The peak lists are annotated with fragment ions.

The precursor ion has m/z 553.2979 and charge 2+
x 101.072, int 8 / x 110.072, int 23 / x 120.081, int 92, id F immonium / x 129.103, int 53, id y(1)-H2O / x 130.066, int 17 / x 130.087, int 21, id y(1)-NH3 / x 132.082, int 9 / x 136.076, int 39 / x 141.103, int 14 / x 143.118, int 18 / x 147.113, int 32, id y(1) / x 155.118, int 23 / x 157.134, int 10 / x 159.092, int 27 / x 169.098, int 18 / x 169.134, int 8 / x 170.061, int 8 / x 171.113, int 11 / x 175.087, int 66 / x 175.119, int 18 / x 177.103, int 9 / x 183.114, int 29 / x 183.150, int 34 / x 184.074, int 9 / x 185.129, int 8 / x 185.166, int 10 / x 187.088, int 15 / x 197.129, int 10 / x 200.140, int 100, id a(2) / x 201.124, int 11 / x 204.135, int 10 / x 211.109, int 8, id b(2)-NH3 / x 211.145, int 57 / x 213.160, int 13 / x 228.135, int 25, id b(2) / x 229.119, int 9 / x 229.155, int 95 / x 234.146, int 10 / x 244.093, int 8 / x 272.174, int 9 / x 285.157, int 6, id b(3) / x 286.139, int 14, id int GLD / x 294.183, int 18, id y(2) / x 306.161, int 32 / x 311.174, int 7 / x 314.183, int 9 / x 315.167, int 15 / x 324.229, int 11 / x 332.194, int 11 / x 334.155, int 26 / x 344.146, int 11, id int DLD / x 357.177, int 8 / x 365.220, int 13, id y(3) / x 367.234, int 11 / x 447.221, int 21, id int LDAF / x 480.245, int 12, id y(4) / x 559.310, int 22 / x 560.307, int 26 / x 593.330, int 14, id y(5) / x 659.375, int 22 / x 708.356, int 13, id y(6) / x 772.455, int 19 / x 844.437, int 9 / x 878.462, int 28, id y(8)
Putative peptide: NLGLDLDAFK
Certainty: 99%
Modifications: none
Elemental formula: C50H80N12O16
Mass error: -0.3 ppm
Intensity explained: 35%
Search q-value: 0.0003
Source protein: D-isomer specific 2-hydroxyacid dehydrogenase (NCU11195, A7UVX7)
Order not fixed by the main ion series: N1-L2

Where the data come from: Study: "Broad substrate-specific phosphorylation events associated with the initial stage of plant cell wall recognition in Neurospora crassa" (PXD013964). Organism of origin: Neurospora crassa. Sample conditions: strain: FGSC 2489; genotype: wild type; medium: Vogel's salts, pre-grown on 2% sucrose; treatment: cellobiose; dose: 0.5%; time: 2 minute. Cleavage enzyme: trypsin. Mass spectrometer: Q Exactive.